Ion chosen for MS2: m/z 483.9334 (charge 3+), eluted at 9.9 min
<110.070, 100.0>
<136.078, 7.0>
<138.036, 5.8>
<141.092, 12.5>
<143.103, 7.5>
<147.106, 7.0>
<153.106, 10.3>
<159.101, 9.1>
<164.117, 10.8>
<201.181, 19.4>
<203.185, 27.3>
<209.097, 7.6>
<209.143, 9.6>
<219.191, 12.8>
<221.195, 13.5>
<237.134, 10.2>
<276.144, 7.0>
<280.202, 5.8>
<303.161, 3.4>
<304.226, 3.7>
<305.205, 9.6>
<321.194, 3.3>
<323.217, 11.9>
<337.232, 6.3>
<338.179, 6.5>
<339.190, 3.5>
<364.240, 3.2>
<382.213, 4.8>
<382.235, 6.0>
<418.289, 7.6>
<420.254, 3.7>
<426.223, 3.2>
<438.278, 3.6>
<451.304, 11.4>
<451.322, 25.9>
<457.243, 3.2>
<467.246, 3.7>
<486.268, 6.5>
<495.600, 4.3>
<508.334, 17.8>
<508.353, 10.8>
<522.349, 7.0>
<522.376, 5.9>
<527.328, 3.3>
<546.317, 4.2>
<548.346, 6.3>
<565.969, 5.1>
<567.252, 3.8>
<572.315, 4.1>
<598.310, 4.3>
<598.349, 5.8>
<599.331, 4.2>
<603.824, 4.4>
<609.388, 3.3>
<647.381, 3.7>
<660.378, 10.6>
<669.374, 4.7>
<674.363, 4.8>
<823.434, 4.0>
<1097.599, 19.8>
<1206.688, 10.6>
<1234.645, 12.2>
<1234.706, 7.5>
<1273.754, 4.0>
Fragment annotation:
451.322 → y(1) +K[+304.2054]
522.349 → y(2) +A
609.388 → y(3) +S
237.134 → b(2) +HV
338.179 → b(3) +T
669.374 → b(6) +FLA
382.213 → y(5)-H2O 2+
467.246 → b(4)-H2O
209.143 → a(2)
110.070 → immonium H
Ranked matches: {"HVTFLADGSAK[+304.2054]": 0.60}
Measured neutral mass: 1448.778 Da

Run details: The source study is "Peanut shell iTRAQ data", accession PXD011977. The sample derives from Arachis hypogaea. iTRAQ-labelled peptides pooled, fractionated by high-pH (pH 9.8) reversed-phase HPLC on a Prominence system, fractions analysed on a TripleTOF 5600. Conditions of this sample: run type: fraction series; material: shell; extract: high-pH reversed-phase peptide fraction; itraq channels: mixed treatment conditions. The digesting enzyme was trypsin. The instrument was TripleTOF 5600.